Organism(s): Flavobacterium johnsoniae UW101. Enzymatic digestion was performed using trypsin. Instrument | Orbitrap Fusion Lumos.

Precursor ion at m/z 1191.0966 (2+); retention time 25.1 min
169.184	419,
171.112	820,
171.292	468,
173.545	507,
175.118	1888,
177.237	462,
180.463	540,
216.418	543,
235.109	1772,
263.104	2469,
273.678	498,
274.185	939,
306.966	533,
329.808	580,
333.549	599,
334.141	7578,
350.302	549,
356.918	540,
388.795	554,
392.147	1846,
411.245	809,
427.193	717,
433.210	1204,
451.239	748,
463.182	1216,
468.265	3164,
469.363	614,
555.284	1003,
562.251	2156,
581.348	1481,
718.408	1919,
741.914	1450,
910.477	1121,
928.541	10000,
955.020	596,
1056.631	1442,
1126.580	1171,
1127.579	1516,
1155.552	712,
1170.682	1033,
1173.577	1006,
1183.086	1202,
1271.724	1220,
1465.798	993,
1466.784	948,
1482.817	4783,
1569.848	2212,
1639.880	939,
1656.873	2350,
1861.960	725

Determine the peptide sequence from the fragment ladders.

Neutral mass 2380.179 Da (precursor m/z 1191.0966, 2+).

y series (read from the C-terminus; start 19.018, water plus a proton):
y1 175.118: +156.100 = R
y2 274.185: +99.067 = V
y3 411.245: +137.060 = H
y4 468.265: +57.020 = G
y5 581.348: +113.083 = L/I
y6 718.408: +137.060 = H
y8 928.541: +210.133 = a gap (could be L/I + P, in either order)
y9 1056.631: +128.090 = K
y10 1170.682: +114.051 = N
y11 1271.724: +101.042 = T
y13 1482.817: +211.093 = a gap (could be N + P, in either order)
y14 1569.848: +87.031 = S
y15 1656.873: +87.025 = S
Step from the final y ion to the whole peptide (MH+): 724.31 = residues not identified by this step

b series, N-terminal residue first, counted from a proton (1.007):
b2 171.112: +170.105 = a gap (could be A + V, or G + L/I, in either order)
b3 334.141: +163.029 = M(+31.99)
b4 433.210: +99.069 = V
b5 562.251: +129.041 = E

b 562.251 plus y 1656.873 differs from the neutral mass plus two protons by 163.07 = Y

Sequence with mass gaps: <170.105>M(diox)VEYSS<211.093>TNK<210.133>HLGHVR. L is written for L/I.

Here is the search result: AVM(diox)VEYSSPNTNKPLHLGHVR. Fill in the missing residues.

- AV: calculated 170.106, observed 170.105
- PN: calculated 211.096, observed 211.093
- PL: calculated 210.137, observed 210.133
Its calculated mass is 2380.196 Da, and the precursor gives 2380.179.

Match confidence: 0.90
Peaks accounted for:
y1: 175.118
y2: 274.185
y3: 411.245
y4: 468.265
y5: 581.348
y6: 718.408
y8: 928.541
y9: 1056.631
y10: 1170.682
y11: 1271.724
y13: 1482.817
y13 2+: 741.914
y14: 1569.848
y15: 1656.873
y16 2+: 910.477
b2: 171.112
b3: 334.141
b4: 433.210
b5: 562.251
y4-NH3: 451.239
y13-NH3: 1465.798
int(VM(diox)-CO): 235.109
int(VM(diox)): 263.104
int(M(diox)VE): 392.147
int(PNTN): 427.193
int(PNTNK): 555.284